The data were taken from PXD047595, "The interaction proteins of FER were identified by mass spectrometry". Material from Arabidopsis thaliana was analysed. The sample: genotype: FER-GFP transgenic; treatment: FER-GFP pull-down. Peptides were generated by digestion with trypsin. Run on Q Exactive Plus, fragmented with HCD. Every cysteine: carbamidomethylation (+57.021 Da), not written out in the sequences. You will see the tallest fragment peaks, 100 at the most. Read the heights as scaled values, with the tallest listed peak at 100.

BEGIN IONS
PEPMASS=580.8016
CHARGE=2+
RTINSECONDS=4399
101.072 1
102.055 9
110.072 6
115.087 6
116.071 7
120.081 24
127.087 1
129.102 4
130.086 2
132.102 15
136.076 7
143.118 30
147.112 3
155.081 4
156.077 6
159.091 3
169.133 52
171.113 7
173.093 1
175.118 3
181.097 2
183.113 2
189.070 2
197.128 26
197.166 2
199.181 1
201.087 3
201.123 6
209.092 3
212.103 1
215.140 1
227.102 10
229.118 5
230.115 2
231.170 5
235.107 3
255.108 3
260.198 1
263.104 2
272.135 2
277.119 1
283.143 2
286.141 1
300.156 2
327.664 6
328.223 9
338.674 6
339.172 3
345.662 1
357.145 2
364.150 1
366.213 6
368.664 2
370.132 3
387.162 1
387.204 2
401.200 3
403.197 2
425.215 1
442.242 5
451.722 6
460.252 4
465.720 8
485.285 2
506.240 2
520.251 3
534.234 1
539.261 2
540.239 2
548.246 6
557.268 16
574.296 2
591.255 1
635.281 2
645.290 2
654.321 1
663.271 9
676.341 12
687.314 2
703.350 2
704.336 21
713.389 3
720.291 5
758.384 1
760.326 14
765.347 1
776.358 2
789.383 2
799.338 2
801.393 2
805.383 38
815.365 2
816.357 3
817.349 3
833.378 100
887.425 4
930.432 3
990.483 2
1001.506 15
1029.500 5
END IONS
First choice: GIDRDFEPVL
Reliability: 0.99
Not ruled out: none found
Error: +1.1 ppm; Explained intensity: 71%; Source protein: Photosystem II CP43 reaction center protein (psbC, P56778); Species: Arabidopsis thaliana
Explained peaks: y1 (132.10); y2 (231.17); y3 (328.22); y8 (990.48); b2 (171.11); b3 (286.14); b4 (442.24); b5 (557.27); b6 (704.34); b7 (833.38); b8 (930.43); b8(2+) (465.72); b9 (1029.50); b4-NH3 (425.22); b5-H2O (539.26); b5-NH3 (540.24); b6-NH3 (687.31); b7-H2O (815.37); b7-NH3 (816.36); a2 (143.12); a6 (676.34); a7 (805.38); a9 (1001.51); int(PV-CO) (169.13); int(PV) (197.13); int(ID-CO) (201.12); int(EP-H2O) (209.09); int(EP) (227.10); int(ID) (229.12); int(DF-CO) (235.11); int(DF) (263.10); int(DR) (272.14); int(FE) (277.12); int(DRD) (387.16); int(DRDF) (534.23); int(RDFE) (548.25); Imm-E (102.06); Imm-F (120.08)